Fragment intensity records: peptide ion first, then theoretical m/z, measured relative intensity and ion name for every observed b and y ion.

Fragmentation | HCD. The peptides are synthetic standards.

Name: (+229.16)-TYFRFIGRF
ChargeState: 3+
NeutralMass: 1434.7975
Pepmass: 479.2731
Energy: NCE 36
peakList:
- [494.281, 1.00, "b2"]
- [492.293, 0.81, "y4"]
- [639.361, 0.75, "y5"]
- [641.350, 0.65, "b3"]
- [399.229, 0.44, "b4 2+"]
- [379.209, 0.38, "y3"]
- [331.218, 0.36, "b1"]
- [557.816, 0.32, "b7 2+"]
- [166.086, 0.13, "y1"]
- [472.763, 0.12, "b5 2+"]
- [529.305, 0.12, "b6 2+"]
- [553.301, 0.10, "y8 2+"]
- [398.235, 0.05, "y6 2+"]
- [471.769, 0.05, "y7 2+"]
- [322.187, 0.03, "y2"]
- [1114.625, 0.03, "b7"]

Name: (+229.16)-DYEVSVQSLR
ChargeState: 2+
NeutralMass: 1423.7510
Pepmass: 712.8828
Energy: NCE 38
peakList:
- [175.119, 1.00, "y1"]
- [345.197, 0.78, "b1"]
- [637.303, 0.57, "b3"]
- [823.404, 0.43, "b5"]
- [1080.568, 0.35, "y9"]
- [736.371, 0.34, "b4"]
- [788.462, 0.22, "y7"]
- [508.260, 0.19, "b2"]
- [689.394, 0.17, "y6"]
- [922.472, 0.15, "b6"]
- [288.203, 0.13, "y2"]
- [375.235, 0.11, "y3"]
- [917.505, 0.10, "y8"]
- [1050.531, 0.10, "b7"]
- [503.294, 0.08, "y4"]
- [602.362, 0.08, "y5"]
- [1137.562, 0.05, "b8"]

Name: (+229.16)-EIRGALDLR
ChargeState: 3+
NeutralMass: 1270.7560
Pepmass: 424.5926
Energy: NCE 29
peakList:
- [492.787, 1.00, "b7 2+"]
- [288.203, 0.59, "y2"]
- [457.283, 0.07, "y8 2+"]
- [175.119, 0.06, "y1"]
- [359.213, 0.06, "b1"]
- [314.703, 0.03, "b3 2+"]
- [549.329, 0.03, "b8 2+"]
- [644.373, 0.03, "y6"]
- [403.230, 0.02, "y3"]
- [435.274, 0.02, "b6 2+"]
- [378.732, 0.01, "b5 2+"]
- [472.297, 0.01, "b2"]
- [516.314, 0.01, "y4"]

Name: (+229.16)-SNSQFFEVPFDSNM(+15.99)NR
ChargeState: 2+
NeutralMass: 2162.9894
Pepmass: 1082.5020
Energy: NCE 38
peakList:
- [1069.515, 1.00, "b7"]
- [646.336, 0.87, "b4"]
- [793.404, 0.62, "b5"]
- [431.245, 0.43, "b2"]
- [1168.584, 0.43, "b8"]
- [317.202, 0.42, "b1"]
- [518.277, 0.42, "b3"]
- [940.473, 0.40, "b6"]
- [175.119, 0.36, "y1"]
- [289.162, 0.26, "y2"]
- [637.272, 0.26, "y5"]
- [996.420, 0.09, "y8"]
- [1527.732, 0.04, "b11"]
- [1095.489, 0.02, "y9"]

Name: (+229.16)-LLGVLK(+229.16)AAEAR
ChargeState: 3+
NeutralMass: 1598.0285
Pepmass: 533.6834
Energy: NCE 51
peakList:
- [246.156, 1.00, "y2"]
- [513.360, 0.87, "b3"]
- [175.119, 0.74, "y1"]
- [343.254, 0.61, "b1"]
- [612.428, 0.58, "b4"]
- [456.338, 0.34, "b2"]
- [541.889, 0.29, "b6 2+"]
- [725.512, 0.24, "b5"]
- [517.273, 0.21, "y5"]
- [446.236, 0.11, "y4"]
- [577.407, 0.11, "b7 2+"]
- [987.615, 0.09, "y7"]
- [1143.705, 0.08, "y9"]
- [874.531, 0.05, "y6"]
- [375.199, 0.04, "y3"]
- [494.311, 0.04, "y7 2+"]
- [628.898, 0.04, "y10 2+"]
- [612.926, 0.03, "b8 2+"]
- [1256.789, 0.03, "y10"]

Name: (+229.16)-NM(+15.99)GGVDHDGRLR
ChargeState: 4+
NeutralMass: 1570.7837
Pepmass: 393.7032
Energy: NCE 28
peakList:
- [377.209, 1.00, "y6 2+"]
- [344.213, 0.79, "b1"]
- [434.723, 0.65, "y7 2+"]
- [251.166, 0.54, "y4 2+"]
- [308.680, 0.39, "y5 2+"]
- [541.279, 0.39, "y10 2+"]
- [484.257, 0.31, "y8 2+"]
- [512.768, 0.24, "y9 2+"]
- [605.291, 0.24, "b4"]
- [501.326, 0.10, "y4"]
- [290.151, 0.09, "y7 3+"]
- [175.119, 0.08, "y1"]
- [251.809, 0.08, "y6 3+"]
- [323.174, 0.07, "y8 3+"]
- [342.181, 0.06, "y9 3+"]
- [548.270, 0.06, "b3"]
- [616.353, 0.06, "y5"]
- [536.240, 0.05, "b8 2+"]
- [491.249, 0.04, "b2"]
- [361.188, 0.03, "y10 3+"]
- [704.360, 0.02, "b5"]
- [819.387, 0.02, "b6"]

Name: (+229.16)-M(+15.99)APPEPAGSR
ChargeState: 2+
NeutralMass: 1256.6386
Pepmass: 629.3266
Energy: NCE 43
peakList:
- [487.262, 1.00, "y5"]
- [810.410, 0.42, "y8"]
- [175.119, 0.28, "y1"]
- [881.448, 0.24, "y9"]
- [377.206, 0.21, "b1"]
- [448.243, 0.16, "b2"]
- [713.358, 0.13, "y7"]
- [319.172, 0.06, "y3"]
- [405.709, 0.06, "y8 2+"]
- [771.391, 0.05, "b5"]
- [262.151, 0.03, "y2"]
- [616.305, 0.03, "y6"]
- [244.135, 0.02, "y5 2+"]
- [390.210, 0.02, "y4"]
- [545.295, 0.02, "b3"]

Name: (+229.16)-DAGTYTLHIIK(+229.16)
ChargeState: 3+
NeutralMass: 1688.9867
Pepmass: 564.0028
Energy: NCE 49
peakList:
- [489.360, 1.00, "y2"]
- [574.303, 0.90, "b4"]
- [376.276, 0.83, "y1"]
- [737.367, 0.46, "b5"]
- [473.256, 0.43, "b3"]
- [345.197, 0.38, "b1"]
- [602.444, 0.38, "y3"]
- [838.414, 0.34, "b6"]
- [416.234, 0.25, "b2"]
- [951.498, 0.07, "b7"]
- [739.503, 0.06, "y4"]
- [370.255, 0.03, "y4 2+"]
- [852.587, 0.01, "y5"]

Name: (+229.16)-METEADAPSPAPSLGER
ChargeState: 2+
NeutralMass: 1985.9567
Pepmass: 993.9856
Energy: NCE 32
peakList:
- [906.408, 1.00, "b6"]
- [1081.564, 0.90, "y11"]
- [977.445, 0.33, "b7"]
- [1010.527, 0.33, "y10"]
- [490.253, 0.24, "b2"]
- [720.344, 0.19, "b4"]
- [175.119, 0.14, "y1"]
- [361.211, 0.14, "b1"]
- [658.352, 0.14, "y6"]
- [826.442, 0.14, "y8"]
- [591.301, 0.10, "b3"]
- [791.381, 0.10, "b5"]
- [1161.530, 0.10, "b9"]
- [1196.591, 0.10, "y12"]
- [1267.628, 0.10, "y13"]
- [1329.619, 0.10, "b11"]
- [1497.718, 0.10, "y15"]
- [1626.788, 0.05, "b14"]

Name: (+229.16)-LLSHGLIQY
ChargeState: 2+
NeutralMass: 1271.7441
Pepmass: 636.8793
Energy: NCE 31
peakList:
- [369.229, 1.00, "b5 2+"]
- [425.771, 0.92, "b6 2+"]
- [482.313, 0.34, "b7 2+"]
- [546.342, 0.27, "b8 2+"]
- [850.535, 0.23, "b6"]
- [963.619, 0.15, "b7"]
- [737.451, 0.14, "b5"]
- [340.718, 0.11, "b4 2+"]
- [310.140, 0.08, "y2"]
- [543.370, 0.08, "b3"]
- [680.429, 0.08, "b4"]
- [456.338, 0.04, "b2"]
- [343.254, 0.02, "b1"]
- [423.224, 0.02, "y3"]
- [182.081, 0.01, "y1"]

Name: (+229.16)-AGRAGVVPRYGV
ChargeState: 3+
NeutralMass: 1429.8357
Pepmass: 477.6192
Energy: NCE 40
peakList:
- [591.325, 1.00, "y5"]
- [420.766, 0.71, "b7 2+"]
- [257.669, 0.30, "b3 2+"]
- [690.393, 0.30, "y6"]
- [371.232, 0.23, "b6 2+"]
- [846.483, 0.21, "y8"]
- [917.520, 0.19, "y9"]
- [175.108, 0.14, "y2"]
- [469.293, 0.14, "b8 2+"]
- [118.086, 0.12, "y1"]
- [301.207, 0.10, "b1"]
- [358.229, 0.10, "b2"]
- [296.166, 0.09, "y5 2+"]
- [789.462, 0.07, "y7"]
- [321.698, 0.06, "b5 2+"]
- [338.171, 0.05, "y3"]
- [840.525, 0.05, "b7"]
- [494.272, 0.04, "y4"]
- [537.314, 0.03, "y10 2+"]
- [741.457, 0.03, "b6"]

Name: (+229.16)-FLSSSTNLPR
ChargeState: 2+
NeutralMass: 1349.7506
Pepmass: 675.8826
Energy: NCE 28
peakList:
- [377.239, 1.00, "b1"]
- [974.527, 0.74, "y9"]
- [490.323, 0.72, "b2"]
- [861.442, 0.65, "y8"]
- [966.509, 0.53, "b7"]
- [1079.593, 0.52, "b8"]
- [272.172, 0.46, "y2"]
- [774.410, 0.30, "y7"]
- [577.355, 0.28, "b3"]
- [175.119, 0.22, "y1"]
- [664.387, 0.17, "b4"]
- [852.466, 0.14, "b6"]
- [751.419, 0.12, "b5"]
- [687.378, 0.11, "y6"]
- [385.256, 0.10, "y3"]
- [600.346, 0.08, "y5"]

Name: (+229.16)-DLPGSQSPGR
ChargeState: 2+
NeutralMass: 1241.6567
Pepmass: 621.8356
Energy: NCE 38
peakList:
- [345.197, 1.00, "b1"]
- [785.390, 0.67, "y8"]
- [458.281, 0.56, "b2"]
- [898.474, 0.53, "y9"]
- [175.119, 0.22, "y1"]
- [329.193, 0.21, "y3"]
- [914.478, 0.20, "b7"]
- [827.446, 0.15, "b6"]
- [699.387, 0.11, "b5"]
- [612.355, 0.10, "b4"]
- [416.225, 0.08, "y4"]
- [688.337, 0.07, "y7"]
- [1068.552, 0.06, "b9"]
- [393.199, 0.05, "y8 2+"]
- [555.334, 0.03, "b3"]
- [631.316, 0.03, "y6"]
- [544.284, 0.02, "y5"]
- [232.140, 0.01, "y2"]
- [449.741, 0.01, "y9 2+"]